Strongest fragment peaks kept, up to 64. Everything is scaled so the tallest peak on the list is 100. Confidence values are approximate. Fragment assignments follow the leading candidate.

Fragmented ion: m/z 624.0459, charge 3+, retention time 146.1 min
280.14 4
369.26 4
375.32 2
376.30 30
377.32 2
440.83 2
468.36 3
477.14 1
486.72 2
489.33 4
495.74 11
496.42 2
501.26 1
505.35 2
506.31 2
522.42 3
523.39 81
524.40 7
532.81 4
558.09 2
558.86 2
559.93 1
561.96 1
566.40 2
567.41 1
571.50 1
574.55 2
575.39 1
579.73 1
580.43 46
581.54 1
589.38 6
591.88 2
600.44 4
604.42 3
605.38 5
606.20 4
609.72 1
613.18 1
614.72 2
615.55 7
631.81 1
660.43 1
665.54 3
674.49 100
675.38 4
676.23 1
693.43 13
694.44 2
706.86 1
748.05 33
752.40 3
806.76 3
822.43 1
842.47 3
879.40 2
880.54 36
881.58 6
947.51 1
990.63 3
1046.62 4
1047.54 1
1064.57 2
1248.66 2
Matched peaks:
m/z 376.30: y1
m/z 377.32: y1 M+1
m/z 495.74: y7++
m/z 505.35: y2-H2O
m/z 523.39: y2
m/z 524.40: y2 M+1
m/z 532.81: b7++
m/z 580.43: b8-H2O++
m/z 589.38: b8++
m/z 604.42: y3-H2O
m/z 665.54: b10-H2O++
m/z 674.49: b10++
m/z 693.43: y4
m/z 694.44: y4 M+1
m/z 748.05: b11++
m/z 752.40: b4
m/z 880.54: b5
m/z 881.58: b5 M+1
m/z 990.63: y7
m/z 1046.62: b7-H2O
m/z 1047.54: b7-H2O M+1
m/z 1064.57: b7
Likeliest peptide: [TMT6plex]-LYVFQPSLAVFK[TMT6plex] (prob. 99%)
Modified residues: a TMT 6/10/11-plex tag on the N-terminus and a TMT 6/10/11-plex tag on K12
Elemental formula: C87[13C]8H146N16[15N]2O20
Calculated monoisotopic mass: 1869.1170 Da
Precursor mass error: -0.6 ppm
Intensity explained: 81%
Cleavages seen: 6 of 11
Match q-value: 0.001
Source protein: DnaJ homolog subfamily C member 10 (DNAJC10, Q8IXB1)
Organism: Homo sapiens
Neutral mass: 1869.116 Da

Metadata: The biological source of the sample is Homo sapiens. Enzymatic digestion was performed using trypsin. Acquisition details: instrument Orbitrap Fusion Lumos, fragmentation CID. Fragments were measured at unit resolution, so match them within 0.5 m/z.